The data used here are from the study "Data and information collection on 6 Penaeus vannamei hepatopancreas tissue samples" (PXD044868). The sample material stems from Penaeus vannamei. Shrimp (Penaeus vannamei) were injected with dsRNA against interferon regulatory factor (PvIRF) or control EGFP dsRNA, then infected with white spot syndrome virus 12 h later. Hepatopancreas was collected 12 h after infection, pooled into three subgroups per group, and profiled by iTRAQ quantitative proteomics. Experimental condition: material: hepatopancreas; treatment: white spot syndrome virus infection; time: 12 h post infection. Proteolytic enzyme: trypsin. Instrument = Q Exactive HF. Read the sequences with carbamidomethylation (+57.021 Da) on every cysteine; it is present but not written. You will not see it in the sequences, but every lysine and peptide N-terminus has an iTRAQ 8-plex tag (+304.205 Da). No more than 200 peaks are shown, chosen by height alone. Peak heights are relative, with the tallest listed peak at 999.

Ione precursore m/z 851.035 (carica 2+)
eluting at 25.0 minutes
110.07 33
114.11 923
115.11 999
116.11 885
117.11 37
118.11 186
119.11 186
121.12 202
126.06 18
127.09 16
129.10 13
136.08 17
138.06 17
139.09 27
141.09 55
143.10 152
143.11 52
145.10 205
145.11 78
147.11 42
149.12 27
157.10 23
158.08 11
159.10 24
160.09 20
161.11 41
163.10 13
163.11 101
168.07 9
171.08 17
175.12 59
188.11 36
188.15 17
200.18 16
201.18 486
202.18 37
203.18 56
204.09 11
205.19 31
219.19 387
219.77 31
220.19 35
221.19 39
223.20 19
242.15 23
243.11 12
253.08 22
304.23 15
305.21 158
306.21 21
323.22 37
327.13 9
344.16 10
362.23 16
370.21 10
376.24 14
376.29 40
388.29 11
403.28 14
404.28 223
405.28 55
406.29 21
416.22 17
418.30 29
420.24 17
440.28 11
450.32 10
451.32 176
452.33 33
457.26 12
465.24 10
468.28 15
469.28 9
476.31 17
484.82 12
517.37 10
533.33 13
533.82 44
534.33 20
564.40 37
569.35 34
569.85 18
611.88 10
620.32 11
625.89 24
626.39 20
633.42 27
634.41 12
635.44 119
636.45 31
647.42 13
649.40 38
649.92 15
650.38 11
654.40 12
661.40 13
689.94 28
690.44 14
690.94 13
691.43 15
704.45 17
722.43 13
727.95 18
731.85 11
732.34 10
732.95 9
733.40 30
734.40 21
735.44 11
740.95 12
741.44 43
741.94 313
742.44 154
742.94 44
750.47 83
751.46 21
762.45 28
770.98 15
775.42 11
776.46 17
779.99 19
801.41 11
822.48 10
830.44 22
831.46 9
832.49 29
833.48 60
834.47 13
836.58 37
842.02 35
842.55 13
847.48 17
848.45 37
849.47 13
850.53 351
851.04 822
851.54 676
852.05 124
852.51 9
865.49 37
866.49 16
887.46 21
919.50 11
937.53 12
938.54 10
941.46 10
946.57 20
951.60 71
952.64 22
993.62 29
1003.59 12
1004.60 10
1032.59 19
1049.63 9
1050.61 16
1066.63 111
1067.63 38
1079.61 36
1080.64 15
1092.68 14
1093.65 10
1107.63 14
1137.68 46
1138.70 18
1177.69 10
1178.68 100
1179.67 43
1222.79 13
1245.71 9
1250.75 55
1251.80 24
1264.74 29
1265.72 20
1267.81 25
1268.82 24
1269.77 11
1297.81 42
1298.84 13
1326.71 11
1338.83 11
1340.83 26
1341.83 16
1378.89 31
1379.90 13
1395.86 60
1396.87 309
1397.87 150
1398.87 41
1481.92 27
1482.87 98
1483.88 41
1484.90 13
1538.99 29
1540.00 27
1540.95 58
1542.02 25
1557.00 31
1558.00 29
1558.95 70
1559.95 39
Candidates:
#1 VKDDALK, very high
Modifications: only the fixed ones; Explained intensity: 51%; Source protein: Putative myosin heavy chain, non-muscle-like (C7M84_023302, A0A3R7MQU7); Position in protein: 1168-1174; Protein's organism: Penaeus vannamei; Observed mass: 1700.055 Da; Stretches of unproven order: none
Assignments: 115.11 tag reporter | 114.11 tag reporter | 116.11 tag reporter | 851.04 precursor^2+ | 851.54 precursor^2+ M+1 | 404.28 b1 | 121.12 tag reporter | 118.11 tag reporter | 119.11 tag reporter | 451.32 y1 | 852.05 precursor^2+ M+2 | 635.44 y3 | 1066.63 b4 | 750.47 y4 | 951.60 b3 | 1250.75 b6 | 405.28 b1 M+1 | 1137.68 b5 | 533.82 b4^2+ | 1297.81 y6 | 376.29 a1 | 649.40 y6^2+ | 1067.63 b4 M+1 | 117.11 tag reporter | 564.40 y2 | 836.58 b2 | 865.49 y5 | 848.45 y5-NH3 | 842.02 precursor-H2O^2+ | 569.35 b5^2+ | 625.89 b6^2+ | 751.46 y4 M+1 | 734.40 internal-KDDA | 406.29 b1 M+2 | 626.39 b6^2+ M+1 | 569.85 b5^2+ M+1 | 847.48 y5-H2O | 866.49 y5 M+1 | 1049.63 b4-NH3